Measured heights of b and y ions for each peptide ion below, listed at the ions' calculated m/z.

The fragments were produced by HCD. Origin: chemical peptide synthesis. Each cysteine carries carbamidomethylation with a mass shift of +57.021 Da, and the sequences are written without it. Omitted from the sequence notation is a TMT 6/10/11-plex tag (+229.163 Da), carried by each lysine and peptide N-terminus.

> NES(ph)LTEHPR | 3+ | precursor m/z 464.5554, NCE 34
x=175.119 y=31 "y1"
x=205.119 y=34 "y3++"
x=269.640 y=5 "y4++"
x=272.172 y=100 "y2"
x=320.164 y=16 "y5++"
x=344.213 y=20 "b1"
x=409.231 y=69 "y3"
x=473.256 y=24 "b2"
x=538.273 y=52 "y4"
x=639.321 y=64 "y5"

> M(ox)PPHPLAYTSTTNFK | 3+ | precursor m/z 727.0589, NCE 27
x=354.689 y=50 "b4++"
x=376.276 y=50 "y1"
x=459.757 y=75 "b6++"
x=495.276 y=100 "b7++"
x=523.344 y=25 "y2"
x=576.807 y=75 "b8++"
x=627.331 y=25 "b9++"
x=637.387 y=50 "y3"
x=670.847 y=25 "b10++"
x=708.370 y=100 "b4"
x=736.403 y=50 "y11++"
x=738.435 y=50 "y4"
x=839.482 y=25 "y5"
x=926.514 y=75 "y6"
x=1027.562 y=50 "y7"
x=1190.625 y=25 "y8"
x=1261.663 y=25 "y9"

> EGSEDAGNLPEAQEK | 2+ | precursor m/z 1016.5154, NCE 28
x=359.213 y=20 "b1"
x=376.276 y=36 "y1"
x=416.234 y=6 "b2"
x=503.266 y=6 "b3"
x=505.318 y=18 "y2"
x=632.309 y=17 "b4"
x=633.377 y=17 "y3"
x=704.414 y=29 "y4"
x=747.336 y=82 "b5"
x=818.373 y=17 "b6"
x=833.457 y=5 "y5"
x=875.394 y=8 "b7"
x=930.509 y=100 "y6"
x=989.437 y=35 "b8"
x=1043.593 y=19 "y7"
x=1102.521 y=64 "b9"
x=1157.636 y=6 "y8"
x=1214.658 y=14 "y9"
x=1285.695 y=49 "y10"
x=1328.617 y=16 "b11"
x=1399.654 y=7 "b12"
x=1400.722 y=9 "y11"
x=1529.765 y=3 "y12"
x=1656.755 y=7 "b14"
x=1673.818 y=6 "y14"